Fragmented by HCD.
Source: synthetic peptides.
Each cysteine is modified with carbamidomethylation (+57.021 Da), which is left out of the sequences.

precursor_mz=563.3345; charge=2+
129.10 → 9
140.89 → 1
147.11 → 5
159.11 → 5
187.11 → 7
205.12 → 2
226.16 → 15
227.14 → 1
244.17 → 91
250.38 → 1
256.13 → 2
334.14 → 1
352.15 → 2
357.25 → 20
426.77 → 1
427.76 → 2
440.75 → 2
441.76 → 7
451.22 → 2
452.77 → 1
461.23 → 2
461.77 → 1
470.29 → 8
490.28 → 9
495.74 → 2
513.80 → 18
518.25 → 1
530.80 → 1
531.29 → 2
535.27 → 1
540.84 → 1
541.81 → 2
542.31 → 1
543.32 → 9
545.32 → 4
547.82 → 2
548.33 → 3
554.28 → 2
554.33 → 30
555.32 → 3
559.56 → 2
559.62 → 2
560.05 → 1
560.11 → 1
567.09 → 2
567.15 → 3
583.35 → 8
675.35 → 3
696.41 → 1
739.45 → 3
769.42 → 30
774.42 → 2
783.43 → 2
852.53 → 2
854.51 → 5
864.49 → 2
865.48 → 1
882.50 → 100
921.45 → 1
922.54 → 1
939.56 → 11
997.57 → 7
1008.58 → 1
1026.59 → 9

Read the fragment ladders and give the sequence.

Neutral mass 1124.654 Da (precursor m/z 563.3345, 2+).

y series (read from the C-terminus; start 19.018, water plus a proton):
y1 147.11: +128.09 = K
y2 244.17: +97.06 = P
y3 357.25: +113.08 = L/I
y5 583.35: +226.10 = a mass that would fit E + P
y6 739.45: +156.10 = R
y7 852.53: +113.08 = L/I
y8 939.56: +87.03 = S
y9 1026.59: +87.03 = S
Remaining mass between the last y ion and MH+: 99.07 = V

The b series is read from the N-terminus and starts from a proton (1.007):
b2 187.11: +186.10 = a mass that would fit S + V
b ion 543.32: +356.21 = a gap (residues unknown)
b ion 769.42: +226.10 = a mass that would fit E + P
b ion 882.50: +113.08 = L/I
Step from the last b ion to MH+ less water: 225.15 = a mass that would fit K + P

Putting the steps together: VSSLR<226.10>LPK. This is not a full sequence. Mass does not tell L from I, so L stands for either.

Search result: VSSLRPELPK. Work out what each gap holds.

Gap 226.10 -> PE (226.095)
The whole peptide comes to 1124.655 Da, against 1124.654 measured.

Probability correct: 99%
Explained peaks: b8 at 882.50; y2 at 244.17; prec-H2O²⁺ at 554.33; b7 at 769.42; y3 at 357.25; y9²⁺ at 513.80; y2-H2O at 226.16; y8 at 939.56; b5 at 543.32; b9²⁺ at 490.28; y9 at 1026.59; y1-H2O at 129.10; y5 at 583.35; y8²⁺ at 470.29; b8²⁺ at 441.76; b2 at 187.11; a2 at 159.11; a8 at 854.51; y1 at 147.11; y6 at 739.45; b3-H2O at 256.13; y7 at 852.53; b8-H2O at 864.49; y8-NH3 at 922.54; y9-H2O at 1008.58; y7²⁺ at 426.77; y2-NH3 at 227.14; b8-NH3 at 865.48; y8-NH3²⁺ at 461.77